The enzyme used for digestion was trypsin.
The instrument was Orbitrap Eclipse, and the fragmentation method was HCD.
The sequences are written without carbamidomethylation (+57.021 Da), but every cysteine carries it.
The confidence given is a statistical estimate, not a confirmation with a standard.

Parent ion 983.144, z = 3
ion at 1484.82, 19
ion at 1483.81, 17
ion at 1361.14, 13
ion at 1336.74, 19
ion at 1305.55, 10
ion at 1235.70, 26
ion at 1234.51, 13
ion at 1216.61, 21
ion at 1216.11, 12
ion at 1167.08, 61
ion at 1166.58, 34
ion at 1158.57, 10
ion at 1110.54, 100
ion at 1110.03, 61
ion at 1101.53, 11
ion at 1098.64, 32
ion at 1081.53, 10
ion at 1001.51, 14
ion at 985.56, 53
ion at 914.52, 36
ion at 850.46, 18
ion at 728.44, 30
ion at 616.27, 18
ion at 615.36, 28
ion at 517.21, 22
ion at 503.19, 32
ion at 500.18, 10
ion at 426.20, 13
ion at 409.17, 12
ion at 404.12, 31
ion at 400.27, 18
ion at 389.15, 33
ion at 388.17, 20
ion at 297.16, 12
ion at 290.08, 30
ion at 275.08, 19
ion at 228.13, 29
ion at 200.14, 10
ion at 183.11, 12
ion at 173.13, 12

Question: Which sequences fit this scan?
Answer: INCEVIGCSTDSQFTHLAWINTPRK
Reliability: firm

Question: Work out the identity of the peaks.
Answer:
200.14,a2
228.13,b2
275.08,int. NC
290.08,int. CE
388.17,b3
389.15,int. CEV
400.27,y3
404.12,int. NCE
500.18,b4-NH3
503.19,int. NCEV
517.21,b4
615.36,y5
616.27,b5
728.44,y6
914.52,y7
985.56,y8
1001.51,y17++
1081.53,y18++
1098.64,y9
1101.53,y19-NH3++
1110.03,y19++
1110.54,y19++ 13C
1166.58,y20++
1167.08,y20++ 13C
1216.11,y21++
1216.61,y21++ 13C
1235.70,y10
1336.74,y11
1483.81,y12
1484.82,y12 13C

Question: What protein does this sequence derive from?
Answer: Peroxiredoxin 2 (Prx2, Q9V3P0), residues 64 to 88; it is shared, with other genes numbering 1.

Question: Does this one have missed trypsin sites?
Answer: No cut occurred after R24, so the count is 1.

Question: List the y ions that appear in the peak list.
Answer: y3, y5, y6, y7, y8, y9, y10, y11, y12, y17, y18, y19, y20 and y21.

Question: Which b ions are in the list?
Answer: b2, b3, b4 and b5.